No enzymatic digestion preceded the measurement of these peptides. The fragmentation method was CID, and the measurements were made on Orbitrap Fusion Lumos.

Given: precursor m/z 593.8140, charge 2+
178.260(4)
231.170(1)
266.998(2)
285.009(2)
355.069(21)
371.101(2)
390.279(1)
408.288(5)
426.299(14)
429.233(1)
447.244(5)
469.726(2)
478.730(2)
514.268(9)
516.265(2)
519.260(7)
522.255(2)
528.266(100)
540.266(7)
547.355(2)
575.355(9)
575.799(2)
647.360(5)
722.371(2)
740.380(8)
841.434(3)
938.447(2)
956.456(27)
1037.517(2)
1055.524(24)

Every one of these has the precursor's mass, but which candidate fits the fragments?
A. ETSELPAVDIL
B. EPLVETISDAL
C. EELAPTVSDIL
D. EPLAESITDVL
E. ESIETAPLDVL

The peptide is EPLAESITDVL (D). Counting the matched b and y ions gives 1 for A, 1 for B, 5 for C, 8 for D and 4 for E.

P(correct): 98%
Identified fragments:
y2 231.170
y4 447.244
y6 647.360
b5 540.266
b7 740.380
b8 841.434
b9 956.456
b10 1055.524
y4-H2O 429.233
b5-H2O 522.255
b7-H2O 722.371
b9-H2O 938.447
b10-H2O 1037.517